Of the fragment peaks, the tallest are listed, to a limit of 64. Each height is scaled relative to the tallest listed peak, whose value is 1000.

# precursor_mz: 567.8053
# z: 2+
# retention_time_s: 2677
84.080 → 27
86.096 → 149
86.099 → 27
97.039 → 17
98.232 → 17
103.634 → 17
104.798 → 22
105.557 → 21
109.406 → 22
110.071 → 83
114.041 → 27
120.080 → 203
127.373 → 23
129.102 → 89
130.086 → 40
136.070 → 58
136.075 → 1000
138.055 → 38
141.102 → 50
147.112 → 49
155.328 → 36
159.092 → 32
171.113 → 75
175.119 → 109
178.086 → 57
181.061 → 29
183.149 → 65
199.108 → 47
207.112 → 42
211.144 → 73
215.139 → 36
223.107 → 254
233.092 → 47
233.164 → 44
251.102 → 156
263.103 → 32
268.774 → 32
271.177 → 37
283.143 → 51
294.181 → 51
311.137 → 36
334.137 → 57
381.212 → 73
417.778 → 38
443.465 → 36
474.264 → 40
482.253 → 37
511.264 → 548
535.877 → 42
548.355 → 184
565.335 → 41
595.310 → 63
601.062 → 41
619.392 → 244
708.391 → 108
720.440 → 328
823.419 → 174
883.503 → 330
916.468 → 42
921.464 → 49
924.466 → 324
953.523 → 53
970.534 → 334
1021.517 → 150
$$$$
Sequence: LPTDLVDSFK (99%)
Modifications: none
Intensity explained: 33%
Bonds covered: 8 of 9
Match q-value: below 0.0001
Protein match: GTPase HflX (hflX, A0A2D3L857)
Position in protein: 276-285
Taxon: Prevotella intermedia
Measured neutral mass: 1133.596 Da
Interpreted peaks:
m/z 147.11: y1
m/z 294.18: y2
m/z 381.21: y3
m/z 595.31: y5
m/z 708.39: y6
m/z 823.42: y7
m/z 924.47: y8
m/z 1021.52: y9
m/z 511.26: y9²⁺
m/z 211.14: b2
m/z 129.10: y1-H2O
m/z 130.09: y1-NH3
m/z 183.15: a2
m/z 84.08: imm K-NH3
m/z 86.10: imm L/I
m/z 120.08: imm F
Probable co-eluting peptide: YSYTAFILR/2 at m/z 567.30, with y1 175.12, b2 251.10, y4 548.36, y5 619.39, y6 720.44, y7 883.50, y8 970.53

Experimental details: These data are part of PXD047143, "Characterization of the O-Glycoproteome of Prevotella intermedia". The sample was sourced from Prevotella intermedia ATCC 25611 = DSM 20706. Recorded for this sample: strain: ATCC 25611. The peptides result from digestion with trypsin. These spectra were measured on Orbitrap Fusion Lumos.